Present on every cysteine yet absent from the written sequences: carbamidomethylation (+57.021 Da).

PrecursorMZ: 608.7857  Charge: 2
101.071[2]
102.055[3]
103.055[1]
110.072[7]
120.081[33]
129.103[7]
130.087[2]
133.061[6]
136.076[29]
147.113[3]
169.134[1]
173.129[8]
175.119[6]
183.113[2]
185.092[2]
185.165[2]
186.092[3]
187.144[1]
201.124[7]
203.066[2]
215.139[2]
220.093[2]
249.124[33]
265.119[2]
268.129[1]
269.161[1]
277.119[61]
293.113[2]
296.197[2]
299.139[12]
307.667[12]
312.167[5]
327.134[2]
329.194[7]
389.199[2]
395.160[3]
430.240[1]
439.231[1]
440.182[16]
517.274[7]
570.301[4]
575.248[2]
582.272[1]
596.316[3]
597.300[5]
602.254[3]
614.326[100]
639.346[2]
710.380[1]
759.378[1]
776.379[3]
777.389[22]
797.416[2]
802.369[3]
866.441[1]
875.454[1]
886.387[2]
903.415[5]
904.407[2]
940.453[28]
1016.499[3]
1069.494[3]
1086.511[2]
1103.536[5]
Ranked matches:
1. FEYYPSTPGR, probability 0.99
Formula: C57H77N13O17 | Backbone bonds with an ion: 8 of 9 | Source protein: Filamin-B (FLNB, O75369) | Location: 513-522 | Species: Homo sapiens
Annotated peaks:
101.071[2] (unassigned)
102.055[3] (E immonium)
103.055[1] (unassigned)
110.072[7] (unassigned)
120.081[33] (F immonium)
129.103[7] (unassigned)
130.087[2] (unassigned)
133.061[6] (unassigned)
136.076[29] (Y immonium)
147.113[3] (unassigned)
169.134[1] (unassigned)
173.129[8] (unassigned)
175.119[6] (y1+)
183.113[2] (unassigned)
185.092[2] (int PS)
185.165[2] (unassigned)
186.092[3] (unassigned)
187.144[1] (unassigned)
201.124[7] (unassigned)
203.066[2] (unassigned)
215.139[2] (unassigned)
220.093[2] (unassigned)
249.124[33] (a2+)
265.119[2] (int EY-CO)
268.129[1] (unassigned)
269.161[1] (unassigned)
277.119[61] (b2+)
293.113[2] (int EY)
296.197[2] (unassigned)
299.139[12] (int YY-CO)
307.667[12] (y6++)
312.167[5] (y3-NH3+)
327.134[2] (int YY)
329.194[7] (y3+)
389.199[2] (y7++)
395.160[3] (unassigned)
430.240[1] (y4+)
439.231[1] (unassigned)
440.182[16] (b3+)
517.274[7] (y5+)
570.301[4] (unassigned)
575.248[2] (unassigned)
582.272[1] (unassigned)
596.316[3] (y6-H2O+)
597.300[5] (y6-NH3+)
602.254[3] (unassigned)
614.326[100] (y6+)
639.346[2] (unassigned)
710.380[1] (unassigned)
759.378[1] (y7-H2O+)
776.379[3] (unassigned)
777.389[22] (y7+)
797.416[2] (unassigned)
802.369[3] (unassigned)
866.441[1] (unassigned)
875.454[1] (unassigned)
886.387[2] (unassigned)
903.415[5] (unassigned)
904.407[2] (unassigned)
940.453[28] (y8+)
1016.499[3] (unassigned)
1069.494[3] (y9+)
1086.511[2] (unassigned)
1103.536[5] (unassigned)

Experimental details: The biological material was derived from Homo sapiens. For these spectra the fragmentation method was HCD.